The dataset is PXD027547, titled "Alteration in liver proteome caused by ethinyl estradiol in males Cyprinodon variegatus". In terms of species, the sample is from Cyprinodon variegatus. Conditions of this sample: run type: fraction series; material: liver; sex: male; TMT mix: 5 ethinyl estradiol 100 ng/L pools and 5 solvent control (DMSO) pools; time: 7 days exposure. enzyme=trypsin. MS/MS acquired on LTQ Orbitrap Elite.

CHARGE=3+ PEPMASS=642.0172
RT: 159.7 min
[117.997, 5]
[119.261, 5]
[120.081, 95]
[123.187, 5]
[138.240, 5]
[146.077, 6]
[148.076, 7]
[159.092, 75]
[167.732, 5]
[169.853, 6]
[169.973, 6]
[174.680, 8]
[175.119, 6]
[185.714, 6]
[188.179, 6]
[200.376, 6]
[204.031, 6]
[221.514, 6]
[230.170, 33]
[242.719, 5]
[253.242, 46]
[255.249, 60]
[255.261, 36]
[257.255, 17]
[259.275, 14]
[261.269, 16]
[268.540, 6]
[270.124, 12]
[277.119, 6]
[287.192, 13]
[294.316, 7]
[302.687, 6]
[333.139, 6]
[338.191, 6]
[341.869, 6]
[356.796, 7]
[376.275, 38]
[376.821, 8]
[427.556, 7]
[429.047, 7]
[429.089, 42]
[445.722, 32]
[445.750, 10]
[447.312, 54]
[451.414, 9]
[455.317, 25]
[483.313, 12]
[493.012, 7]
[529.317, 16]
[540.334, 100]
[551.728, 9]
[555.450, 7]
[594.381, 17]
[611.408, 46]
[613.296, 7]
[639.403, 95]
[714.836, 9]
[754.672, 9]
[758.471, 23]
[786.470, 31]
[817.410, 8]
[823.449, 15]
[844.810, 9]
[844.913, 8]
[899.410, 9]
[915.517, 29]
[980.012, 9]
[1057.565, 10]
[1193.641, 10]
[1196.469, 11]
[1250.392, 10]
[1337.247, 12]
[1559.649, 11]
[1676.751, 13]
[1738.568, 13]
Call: (+229.16)-GPVGVFEWDNFAK(+229.16)
Confidence in the match: 99%
Close rivals: none
PTMs: a TMT 6/10/11-plex tag on the N-terminus and a TMT 6/10/11-plex tag on K13 | Formula: C86[13C]8H136N18[15N]2O23 | Monoisotopic mass: 1923.0296 Da | Bond coverage: 10 of 12
Annotated peaks: 120.081 -> imm(F), 159.092 -> imm(W), 230.170 -> intact tag, 277.119 -> FE internal, 287.192 -> b1, 376.275 -> y1, 447.312 -> y2, 455.317 -> a3, 483.313 -> b3, 540.334 -> b4, 594.381 -> y3, 611.408 -> a5, 639.403 -> b5, 758.471 -> a6, 786.470 -> b6, 823.449 -> y5, 915.517 -> b7